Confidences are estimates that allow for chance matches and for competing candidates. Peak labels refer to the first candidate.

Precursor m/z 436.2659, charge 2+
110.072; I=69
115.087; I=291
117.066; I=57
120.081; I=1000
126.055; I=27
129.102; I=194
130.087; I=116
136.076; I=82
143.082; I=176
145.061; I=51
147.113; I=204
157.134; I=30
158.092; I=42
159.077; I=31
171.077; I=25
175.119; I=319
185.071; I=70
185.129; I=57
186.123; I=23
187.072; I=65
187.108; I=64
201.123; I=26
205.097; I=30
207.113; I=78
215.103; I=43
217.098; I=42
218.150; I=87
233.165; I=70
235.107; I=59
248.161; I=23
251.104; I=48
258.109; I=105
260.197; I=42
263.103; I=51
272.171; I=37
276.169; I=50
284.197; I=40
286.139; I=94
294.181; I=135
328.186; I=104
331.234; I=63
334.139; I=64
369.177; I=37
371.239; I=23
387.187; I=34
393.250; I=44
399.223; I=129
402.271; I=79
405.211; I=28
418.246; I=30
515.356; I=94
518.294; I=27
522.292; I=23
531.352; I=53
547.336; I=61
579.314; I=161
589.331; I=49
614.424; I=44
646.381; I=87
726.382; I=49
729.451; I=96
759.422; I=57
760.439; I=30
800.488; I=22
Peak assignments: 147.11 (y1) | 218.15 (y2) | 331.23 (y3) | 402.27 (y4) | 515.36 (y5) | 614.42 (y6) | 729.45 (y7) | 800.49 (y8) | 143.08 (b2) | 258.11 (b3) | 129.10 (y1-H2O) | 130.09 (y1-NH3) | 201.12 (y2-NH3) | 115.09 (a2) | 284.20 (internal VLA) | 286.14 (internal ADV) | 328.19 (internal DVL) | 399.22 (internal ADVL)
Best hit: AADVLALAK - 99%
Formula: C39H70N10O12; Calculated monoisotopic mass: 870.5175 Da; Backbone bonds with an ion: 8 of 8; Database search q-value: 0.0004; Termini: one end was not made by the enzyme

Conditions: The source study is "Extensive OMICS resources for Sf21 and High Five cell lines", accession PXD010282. Species listed for the study: Spodoptera frugiperda and Trichoplusia ni. Recorded for this sample: strain: Sf21; material: cells; extract: tryptic peptides, high pH reversed-phase prefractionated; method: MaxQuant Andromeda peak list, HCD FTMS. The protease used was trypsin. Note that fragments of known charge are reported as if singly charged.